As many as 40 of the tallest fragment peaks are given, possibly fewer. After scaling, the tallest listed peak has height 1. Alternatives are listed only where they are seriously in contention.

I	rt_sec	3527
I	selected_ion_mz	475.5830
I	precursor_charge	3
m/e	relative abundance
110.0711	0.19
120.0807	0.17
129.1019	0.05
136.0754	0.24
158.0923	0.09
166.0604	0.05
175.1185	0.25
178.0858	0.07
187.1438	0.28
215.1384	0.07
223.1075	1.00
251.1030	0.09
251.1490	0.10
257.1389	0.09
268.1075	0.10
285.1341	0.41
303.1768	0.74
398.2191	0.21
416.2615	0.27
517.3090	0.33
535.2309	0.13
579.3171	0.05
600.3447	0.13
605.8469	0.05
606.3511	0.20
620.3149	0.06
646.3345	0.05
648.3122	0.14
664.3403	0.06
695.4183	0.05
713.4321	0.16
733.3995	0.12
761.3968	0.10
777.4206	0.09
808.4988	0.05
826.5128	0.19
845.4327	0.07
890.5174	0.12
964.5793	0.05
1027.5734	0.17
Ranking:
#1 SYFHLLM[Oxidation]TLGAR (99%)
Modified residues: oxidation on M7 | Formula: C65H101N17O17S | Theoretical neutral mass: 1423.7282 Da | Mass error: -0.7 ppm | Bonds covered: 9 of 11 | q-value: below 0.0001 | From protein: Uncharacterized protein (SMACR_03273, A0A8S9A4T7) | Location: 450-461 | Species: Sordaria macrospora | Measured neutral mass: 1423.727 Da
Peak identities: 110.0711 -> H immonium; 120.0807 -> F immonium; 136.0754 -> Y immonium; 158.0923 -> y1-NH3+; 175.1185 -> y1+; 187.1438 -> internal TL-CO; 215.1384 -> internal TL; 223.1075 -> a2+; 251.1030 -> b2+; 251.1490 -> internal HL; 257.1389 -> internal FH-CO; 285.1341 -> internal FH; 303.1768 -> y3+; 398.2191 -> internal FHL; 416.2615 -> y4+; 517.3090 -> y5+; 535.2309 -> b4+; 579.3171 -> y10-NH3++; 600.3447 -> y6-CH4SO+; 620.3149 -> a5+; 646.3345 -> y6-H2O+; 648.3122 -> b5+; 664.3403 -> y6+; 713.4321 -> y7-CH4SO+; 733.3995 -> a6+; 761.3968 -> b6+; 777.4206 -> y7+; 826.5128 -> y8-CH4SO+; 890.5174 -> y8+; 1027.5734 -> y9+

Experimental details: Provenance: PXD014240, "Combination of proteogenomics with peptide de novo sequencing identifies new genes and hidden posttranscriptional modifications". Sample species: Sordaria macrospora. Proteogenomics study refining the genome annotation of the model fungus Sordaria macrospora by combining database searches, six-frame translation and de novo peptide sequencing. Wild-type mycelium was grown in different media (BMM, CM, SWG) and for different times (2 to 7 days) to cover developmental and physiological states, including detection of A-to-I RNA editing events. Recorded for this sample: strain: R19027 (wild type); genotype: wild type; genome: PRJNA391581; material: mycelium; time: 7 days; medium: BMM liquid medium; method: trypsin digestion, pH 8. Peptides were generated by digestion with trypsin.